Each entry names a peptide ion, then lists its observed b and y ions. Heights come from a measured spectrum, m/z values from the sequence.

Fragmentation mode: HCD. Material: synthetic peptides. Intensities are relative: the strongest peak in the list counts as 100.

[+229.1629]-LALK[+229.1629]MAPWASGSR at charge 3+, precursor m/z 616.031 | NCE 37
175.119 24 y_1
319.172 3 y_3
343.254 30 b_1
380.690 4 y_7(2+)
406.204 7 y_4
414.291 23 b_2
442.820 34 b_4(2+)
477.242 10 y_5
508.341 49 b_5(2+)
527.375 10 b_3
543.859 100 b_6(2+)
592.385 2 b_7(2+)
660.358 12 y_10(2+)
663.321 8 y_6
685.425 26 b_8(2+)
716.900 15 y_11(2+)
720.944 17 b_9(2+)
752.419 41 y_12(2+)
760.374 61 y_7
764.460 8 b_10(2+)
792.970 6 b_11(2+)
831.411 19 y_8
836.486 17 b_12(2+)
884.633 3 b_4
962.451 21 y_9
1015.674 3 b_5
1086.711 6 b_6
1319.709 2 y_10

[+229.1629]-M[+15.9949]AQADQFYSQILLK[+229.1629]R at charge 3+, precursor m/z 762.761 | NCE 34
175.119 49 y_1
323.234 2 y_3(2+)
377.206 14 b_1
379.776 5 y_4(2+)
436.318 7 y_5(2+)
448.243 5 b_2
500.347 7 y_6(2+)
532.377 8 y_2
543.863 12 y_7(2+)
576.301 11 b_3
625.395 14 y_8(2+)
645.461 11 y_3
647.338 5 b_4
698.929 16 y_9(2+)
758.545 16 y_4
762.959 100 y_10(2+)
820.472 9 y_11(2+)
855.991 17 y_12(2+)
871.629 8 y_5
890.424 12 b_6
920.020 13 y_13(2+)
955.539 29 y_14(2+)
999.688 6 y_6
1037.492 7 b_7
1086.720 15 y_7
1249.783 8 y_8
1396.851 4 y_9

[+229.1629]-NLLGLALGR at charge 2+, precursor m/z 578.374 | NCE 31
175.119 49 y_1
232.140 10 y_2
344.213 53 b_1
416.262 6 y_4
457.297 54 b_2
529.346 4 y_5
570.381 75 b_3
586.367 59 y_6
627.403 47 b_4
699.451 62 y_7
740.487 64 b_5
811.524 100 b_6
812.535 76 y_8
924.608 43 b_7
981.629 42 b_8

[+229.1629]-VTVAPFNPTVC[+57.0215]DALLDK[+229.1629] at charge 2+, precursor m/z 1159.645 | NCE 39
329.239 42 b_1
376.276 100 y_1
430.286 72 b_2
491.303 22 y_2
529.355 83 b_3
600.392 98 b_4
604.387 24 y_3
697.445 6 b_5
717.471 11 y_4
788.508 31 y_5
844.513 9 b_6
903.535 11 y_6
958.556 18 b_7
1063.566 18 y_7
1156.656 2 b_9
1162.634 6 y_8
1263.682 3 y_9
1360.734 20 y_10
1415.755 2 b_11
1474.777 4 y_11
1718.898 6 y_13
1789.936 3 y_14

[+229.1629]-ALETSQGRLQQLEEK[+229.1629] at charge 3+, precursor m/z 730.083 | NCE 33
301.207 100 b_1
376.276 87 y_1
414.291 59 b_2
438.255 5 y_5(2+)
505.318 77 y_2
536.801 48 b_8(2+)
543.334 71 b_3
593.343 9 b_9(2+)
634.361 71 y_3
636.877 4 y_8(2+)
644.382 35 b_4
657.372 17 b_10(2+)
665.388 17 y_9(2+)
721.402 27 b_11(2+)
747.445 52 y_4
772.933 16 y_11(2+)
777.944 13 b_12(2+)
823.457 57 y_12(2+)
842.465 34 b_13(2+)
859.472 21 b_6
875.504 22 y_5
887.978 37 y_13(2+)
906.986 29 b_14(2+)
916.494 30 b_7
944.521 49 y_14(2+)
1003.562 9 y_6
1116.646 12 y_7

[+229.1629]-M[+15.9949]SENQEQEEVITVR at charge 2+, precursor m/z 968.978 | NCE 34
175.119 100 y_1
274.187 19 y_2
375.235 44 y_3
377.206 34 b_1
464.238 7 b_2
488.319 23 y_4
587.388 44 y_5
593.280 12 b_3
707.323 6 b_4
716.430 24 y_6
835.382 7 b_5
845.473 9 y_7
964.424 10 b_6
973.531 21 y_8
1092.483 3 b_7
1102.574 10 y_9
1221.526 2 b_8
1230.632 7 y_10
1344.675 11 y_11
1350.568 4 b_9
1449.636 2 b_10
1473.718 5 y_12
1560.750 5 y_13

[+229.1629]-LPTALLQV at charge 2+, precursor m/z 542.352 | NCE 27
118.086 1 y_1
246.145 22 y_2
343.254 5 b_1
359.229 5 y_3
541.355 2 b_3
612.392 42 b_4
725.476 100 b_5
838.560 54 b_6
966.619 3 b_7

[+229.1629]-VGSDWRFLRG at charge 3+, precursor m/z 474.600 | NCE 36
324.701 2 y_5(2+)
329.239 4 b_1
345.224 2 y_3
386.260 2 b_2
417.740 100 y_6(2+)
465.753 2 b_6(2+)
473.292 4 b_3
475.254 4 y_7(2+)
492.293 9 y_4
539.288 1 b_7(2+)
547.281 1 y_9(2+)
588.319 46 b_4

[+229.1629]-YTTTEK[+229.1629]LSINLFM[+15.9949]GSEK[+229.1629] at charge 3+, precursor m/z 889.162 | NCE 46
376.276 100 y_1
393.234 93 b_1
494.281 40 b_2
505.318 40 y_2
591.842 48 b_6(2+)
592.350 50 y_3
595.329 25 b_3
648.384 38 b_7(2+)
649.372 68 y_4
691.900 64 b_8(2+)
696.377 26 b_4
748.442 20 b_9(2+)
805.464 49 b_10(2+)
825.419 52 b_5

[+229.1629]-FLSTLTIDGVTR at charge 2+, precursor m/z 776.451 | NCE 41
175.119 24 y_1
276.167 4 y_2
375.235 2 y_3
377.239 35 b_1
432.257 100 y_4
490.323 14 b_2
547.283 3 y_5
577.355 12 b_3
678.402 17 b_4
761.415 5 y_7
791.486 12 b_5
874.499 9 y_8
892.534 12 b_6
975.547 4 y_9
1005.618 1 b_7
1062.579 10 y_10
1120.645 7 b_8
1175.663 8 y_11
1177.667 4 b_9
1377.783 3 b_11

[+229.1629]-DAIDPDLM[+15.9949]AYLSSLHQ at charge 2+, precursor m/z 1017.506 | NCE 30
147.076 4 y_1
284.135 52 y_2
345.197 14 b_1
397.219 8 y_3
416.234 10 b_2
484.251 8 y_4
529.318 13 b_3
571.283 12 y_5
644.345 100 b_4
684.367 5 y_6
847.431 6 y_7
856.425 18 b_6
918.468 3 y_8
944.472 18 b_15(2+)
969.509 14 b_7
1187.582 7 b_9
1350.645 6 b_10
1390.667 15 y_12
1463.729 4 b_11
1750.877 5 b_14